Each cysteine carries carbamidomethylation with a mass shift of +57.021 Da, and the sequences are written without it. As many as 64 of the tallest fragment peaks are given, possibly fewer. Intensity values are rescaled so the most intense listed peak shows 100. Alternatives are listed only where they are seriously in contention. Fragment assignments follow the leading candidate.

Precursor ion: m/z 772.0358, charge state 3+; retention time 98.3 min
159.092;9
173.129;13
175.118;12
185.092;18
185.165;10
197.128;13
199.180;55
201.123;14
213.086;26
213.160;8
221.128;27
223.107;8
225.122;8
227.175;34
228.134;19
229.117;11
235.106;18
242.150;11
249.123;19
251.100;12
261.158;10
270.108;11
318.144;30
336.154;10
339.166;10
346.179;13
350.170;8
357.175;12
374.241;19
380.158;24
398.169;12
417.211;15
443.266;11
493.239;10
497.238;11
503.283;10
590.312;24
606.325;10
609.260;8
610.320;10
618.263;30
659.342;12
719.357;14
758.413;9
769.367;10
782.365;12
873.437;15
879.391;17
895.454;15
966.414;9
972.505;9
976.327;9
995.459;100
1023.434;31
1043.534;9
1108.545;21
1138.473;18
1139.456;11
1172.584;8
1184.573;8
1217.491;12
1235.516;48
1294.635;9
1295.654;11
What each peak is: 503.283 = y4 | 590.312 = y5 +S | 719.357 = y6 +E | 879.391 = y7 +C | 966.414 = y8 +S | 1023.434 = y9 +G | 1138.473 = y10 +D | 1235.516 = y11 +P | 618.263 = y11 2+ | 227.175 = b2 +II | 374.241 = b3 +F | 1217.491 = y11-H2O | 609.260 = y11-H2O 2+ | 443.266 = b4-H2O | 606.325 = b5-H2O | 199.180 = a2 | 270.108 = int(PDG) | 350.170 = int(SYV) | 357.175 = int(QLD) | 380.158 = int(FSY-H2O) | 398.169 = int(FSY) | 497.238 = int(FSYV)
Match: IIFSYVQLDPDGSCESENIK (confidence 0.99)
Chemical formula: C101H156N24O36S
Calculated monoisotopic mass: 2313.0835 Da
Precursor mass error: +0.9 ppm
Share of listed intensity explained: 40%
Cleavages seen: 10 of 19
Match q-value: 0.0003
Precursor neutral mass: 2313.086 Da
Probably co-isolated: MLQEAVDALLDNGR (2+), giving 175.118 = y1 | 758.413 = y7 | 873.437 = y8 | 972.505 = y9 | 1172.584 = y11

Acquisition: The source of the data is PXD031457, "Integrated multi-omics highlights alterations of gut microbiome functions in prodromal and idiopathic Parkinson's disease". Cleaved with trypsin. The instrument in this experiment was Q Exactive HF.